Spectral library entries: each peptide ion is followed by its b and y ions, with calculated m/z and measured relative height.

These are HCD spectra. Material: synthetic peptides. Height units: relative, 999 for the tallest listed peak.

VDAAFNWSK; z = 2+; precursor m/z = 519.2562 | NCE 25
    147.113,"30" <y1>
    215.103,"729" <b2>
    234.145,"50" <y2>
    286.140,"270" <b3>
    341.171,"10" <y5(2+)>
    357.177,"80" <b4>
    376.690,"10" <y6(2+)>
    412.208,"50" <y7(2+)>
    420.224,"60" <y3>
    534.267,"160" <y4>
    681.336,"599" <y5>
    752.373,"420" <y6>
    823.410,"999" <y7>
    938.437,"629" <y8>

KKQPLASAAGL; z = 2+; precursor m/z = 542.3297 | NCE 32
    132.102,"509" <y1>
    189.123,"999" <y2>
    257.197,"90" <b2>
    260.160,"340" <y3>
    331.198,"60" <y4>
    333.719,"30" <b6(2+)>
    377.235,"90" <b7(2+)>
    385.256,"390" <b3>
    412.753,"310" <b8(2+)>
    418.230,"70" <y5>
    448.272,"250" <b9(2+)>
    476.782,"180" <b10(2+)>
    482.309,"20" <b4>
    489.267,"50" <y6>
    595.393,"140" <b5>
    666.430,"240" <b6>
    699.404,"270" <y8>
    753.462,"150" <b7>
    824.499,"490" <b8>
    827.462,"30" <y9>
    895.536,"549" <b9>
    952.557,"370" <b10>
    955.557,"50" <y10>

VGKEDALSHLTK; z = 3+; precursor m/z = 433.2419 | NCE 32
    147.113,"360" <y1>
    157.097,"120" <b2>
    248.160,"460" <y2>
    249.655,"170" <y4(2+)>
    265.134,"40" <b5(2+)>
    285.192,"30" <b3>
    293.171,"180" <y5(2+)>
    300.653,"10" <b6(2+)>
    349.713,"70" <y6(2+)>
    361.245,"410" <y3>
    385.232,"80" <y7(2+)>
    414.235,"90" <b4>
    442.745,"60" <y8(2+)>
    469.241,"110" <b9(2+)>
    498.303,"240" <y4>
    507.267,"130" <y9(2+)>
    525.783,"30" <b10(2+)>
    529.262,"120" <b5>
    571.314,"170" <y10(2+)>
    576.306,"40" <b11(2+)>
    585.336,"999" <y5>
    599.825,"559" <y11(2+)>
    698.420,"280" <y6>
    713.383,"70" <b7>
    769.457,"220" <y7>
    800.415,"60" <b8>
    884.484,"300" <y8>
    937.474,"20" <b9>
    1013.526,"430" <y9>

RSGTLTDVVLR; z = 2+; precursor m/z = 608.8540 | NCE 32
    175.119,"639" <y1>
    288.203,"33" <y2>
    366.188,"33" <b7(2+)>
    387.271,"33" <y3>
    415.722,"65" <b8(2+)>
    486.340,"917" <y4>
    515.294,"33" <b5>
    601.367,"49" <y5>
    616.341,"33" <b6>
    702.414,"49" <y6>
    731.368,"999" <b7>
    815.499,"49" <y7>
    830.437,"262" <b8>
    916.546,"33" <y8>
    929.505,"279" <b9>
    973.568,"98" <y9>
    1042.589,"279" <b10>
    1060.600,"246" <y10>

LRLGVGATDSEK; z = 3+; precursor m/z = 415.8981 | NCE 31
    147.113,"220" <y1>
    270.192,"150" <b2>
    276.155,"90" <y2>
    290.135,"80" <y5(2+)>
    363.187,"430" <y3>
    383.277,"30" <b3>
    440.298,"999" <b4>
    478.214,"410" <y4>
    539.366,"320" <b5>
    566.801,"30" <y11(2+)>
    579.262,"709" <y5>
    596.388,"609" <b6>
    650.299,"140" <y6>
    667.425,"190" <b7>
    707.321,"460" <y7>

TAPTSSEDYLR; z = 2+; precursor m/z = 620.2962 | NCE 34
    173.092,"120" <b2>
    175.119,"130" <y1>
    288.203,"30" <y2>
    451.266,"270" <y3>
    534.254,"370" <y9(2+)>
    566.293,"130" <y4>
    695.336,"100" <y5>
    782.368,"270" <y6>
    869.400,"999" <y7>
    970.448,"859" <y8>
    1067.500,"380" <y9>

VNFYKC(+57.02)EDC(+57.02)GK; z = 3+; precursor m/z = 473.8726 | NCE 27
    147.113,"100" <y1>
    204.134,"90" <y2>
    214.119,"250" <b2>
    361.187,"30" <b3>
    364.165,"240" <y3>
    384.636,"30" <y6(2+)>
    448.684,"340" <y7(2+)>
    530.215,"390" <y8(2+)>
    603.750,"929" <y9(2+)>
    608.234,"100" <y5>
    608.742,"40" <b9(2+)>
    660.771,"999" <y10(2+)>
    768.265,"430" <y6>
    896.360,"240" <y7>
    1059.423,"120" <y8>